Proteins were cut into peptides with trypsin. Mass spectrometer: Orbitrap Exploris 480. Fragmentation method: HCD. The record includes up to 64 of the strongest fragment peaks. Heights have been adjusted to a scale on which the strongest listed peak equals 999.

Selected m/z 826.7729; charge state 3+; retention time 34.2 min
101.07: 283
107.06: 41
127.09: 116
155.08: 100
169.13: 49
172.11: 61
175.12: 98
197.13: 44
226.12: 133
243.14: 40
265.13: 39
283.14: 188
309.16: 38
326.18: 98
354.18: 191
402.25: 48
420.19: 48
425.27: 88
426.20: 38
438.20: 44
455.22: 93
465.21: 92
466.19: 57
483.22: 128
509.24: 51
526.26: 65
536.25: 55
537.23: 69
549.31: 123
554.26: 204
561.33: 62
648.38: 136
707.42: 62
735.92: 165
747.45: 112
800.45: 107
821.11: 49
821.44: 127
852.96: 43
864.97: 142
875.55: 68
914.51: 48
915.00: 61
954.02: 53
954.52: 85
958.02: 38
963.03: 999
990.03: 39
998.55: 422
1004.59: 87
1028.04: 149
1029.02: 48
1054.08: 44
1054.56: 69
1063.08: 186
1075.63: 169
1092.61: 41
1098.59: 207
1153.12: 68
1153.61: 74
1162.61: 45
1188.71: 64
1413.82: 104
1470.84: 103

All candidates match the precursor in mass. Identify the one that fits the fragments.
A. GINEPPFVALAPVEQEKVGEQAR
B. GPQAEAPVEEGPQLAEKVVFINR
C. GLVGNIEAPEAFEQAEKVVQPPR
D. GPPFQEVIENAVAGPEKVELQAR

B fits best.

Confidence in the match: high
Assigned peaks: 101.07 Q immonium, 127.09 a2, 155.08 b2, 169.13 int. PV-CO, 175.12 y1, 197.13 int. PV, 226.12 int. PQ, 265.13 b3-H2O, 283.14 b3, 354.18 b4, 402.25 y3, 426.20 int. PQAE, 455.22 int. PVEE, 465.21 b5-H2O, 466.19 b5-NH3, 483.22 b5, 526.26 a6, 536.25 b6-H2O, 537.23 b6-NH3, 549.31 y4, 554.26 b6, 648.38 y5, 707.42 y12^2, 735.92 y13^2, 747.45 y6, 800.45 y14^2, 864.97 y15^2, 875.55 y7, 914.51 y16^2, 915.00 y16^2+i, 954.02 y17-H2O^2, 954.52 y17-NH3^2, 963.03 y17^2, 990.03 y18-NH3^2, 998.55 y18^2, 1004.59 y8, 1054.56 y19-NH3^2, 1063.08 y19^2, 1075.63 y9, 1098.59 y20^2, 1153.61 y21-H2O^2, 1162.61 y21^2, 1188.71 y10, 1413.82 y12, 1470.84 y13